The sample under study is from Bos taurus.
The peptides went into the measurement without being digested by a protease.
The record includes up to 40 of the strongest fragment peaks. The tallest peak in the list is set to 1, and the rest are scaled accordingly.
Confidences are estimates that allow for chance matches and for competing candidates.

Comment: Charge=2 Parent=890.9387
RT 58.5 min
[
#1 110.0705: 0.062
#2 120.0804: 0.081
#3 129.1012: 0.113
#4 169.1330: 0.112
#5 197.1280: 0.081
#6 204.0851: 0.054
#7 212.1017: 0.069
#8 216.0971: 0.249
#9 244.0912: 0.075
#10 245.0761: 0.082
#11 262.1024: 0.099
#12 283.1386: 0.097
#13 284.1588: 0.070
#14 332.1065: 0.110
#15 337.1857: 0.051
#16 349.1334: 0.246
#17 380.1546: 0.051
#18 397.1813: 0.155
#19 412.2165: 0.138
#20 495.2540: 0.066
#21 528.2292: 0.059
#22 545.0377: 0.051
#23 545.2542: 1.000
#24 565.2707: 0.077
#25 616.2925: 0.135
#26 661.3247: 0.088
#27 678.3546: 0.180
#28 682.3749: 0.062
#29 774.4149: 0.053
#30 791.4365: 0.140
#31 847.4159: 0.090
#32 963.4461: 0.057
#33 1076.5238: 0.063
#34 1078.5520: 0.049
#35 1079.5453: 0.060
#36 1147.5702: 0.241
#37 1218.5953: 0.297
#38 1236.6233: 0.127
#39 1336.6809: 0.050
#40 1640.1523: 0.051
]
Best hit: NPANPAILSEASAPVSQD
Reliability: very high, 99%
Elemental formula: C75H121N21O29; Precursor neutral mass: 1779.863 Da
Assigned peaks: 169.13 int(PV-CO) | 197.13 int(PV) | 212.10 b2 | 216.10 int(SQ) | 244.09 y2-H2O | 245.08 y2-NH3 | 262.10 y2 | 283.14 b3 | 284.16 int(PVS) | 332.11 y3-NH3 | 349.13 y3 | 380.15 b4-NH3 | 397.18 b4 | 412.22 int(PVSQ) | 528.23 y5-NH3 | 545.25 y5 | 565.27 b6 | 616.29 y6 | 661.32 b7-NH3 | 678.35 b7 | 774.41 b8-NH3 | 791.44 b8 | 1078.55 b11 | 1147.57 b12-H2O | 1218.60 b13-H2O | 1236.62 b13